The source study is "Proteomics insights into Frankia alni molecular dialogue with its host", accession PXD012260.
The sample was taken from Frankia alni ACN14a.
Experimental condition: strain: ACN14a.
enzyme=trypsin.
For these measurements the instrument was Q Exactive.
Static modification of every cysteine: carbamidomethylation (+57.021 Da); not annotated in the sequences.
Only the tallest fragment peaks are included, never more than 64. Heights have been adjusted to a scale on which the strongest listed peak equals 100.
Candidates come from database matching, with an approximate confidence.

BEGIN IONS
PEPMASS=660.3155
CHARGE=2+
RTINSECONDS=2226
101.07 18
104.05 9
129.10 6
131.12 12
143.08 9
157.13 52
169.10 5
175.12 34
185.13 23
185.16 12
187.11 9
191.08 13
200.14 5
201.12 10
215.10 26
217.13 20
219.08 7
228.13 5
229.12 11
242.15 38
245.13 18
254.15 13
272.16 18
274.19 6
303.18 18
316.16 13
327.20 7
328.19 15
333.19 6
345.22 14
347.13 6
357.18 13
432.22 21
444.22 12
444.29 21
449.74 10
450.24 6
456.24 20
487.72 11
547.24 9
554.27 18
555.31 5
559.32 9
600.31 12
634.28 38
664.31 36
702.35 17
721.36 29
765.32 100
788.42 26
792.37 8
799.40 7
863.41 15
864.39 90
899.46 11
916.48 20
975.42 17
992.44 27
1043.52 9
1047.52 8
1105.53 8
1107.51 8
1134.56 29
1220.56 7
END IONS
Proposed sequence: VDLQVMSDEQR
Confidence: 0.99
Other contenders: none in contention
Mods: none
Theoretical neutral mass: 1318.6187 Da
Error: -1.7 ppm
Intensity explained: 51%
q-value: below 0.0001
From protein: Iron-sulfur cluster carrier protein (FRAAL6085, Q0RCW5)
Position in protein: 80-90
Species: Frankia alni
Precursor neutral mass: 1318.616 Da
Peak annotations:
101.07,immonium Q
104.05,immonium M
175.12,y(1)
187.11,a(2)
191.08,int MS-28
200.14,int QV-28
201.12,int DL-28
215.10,b(2)
219.08,int MS
228.13,int QV
229.12,int DL
242.15,int LQ
303.18,y(2)
328.19,b(3)
357.18,int DLQ
432.22,y(3)
456.24,b(4)
487.72,y(8)-18^2
547.24,y(4)
555.31,b(5)
634.28,y(5)
765.32,y(6)
864.39,y(7)
975.42,y(8)-17
992.44,y(8)
1105.53,y(9)
1220.56,y(10)
Another precursor seems to contribute: AISMQQTDGLVR, charge 2, m/z 659.84; its peaks: b(2) 185.13, b(3) 272.16, y(2) 274.19, y(4) 444.29, y(5) 559.32, y(7) 788.42, y(8) 916.48, y(9) 1047.52, y(10) 1134.56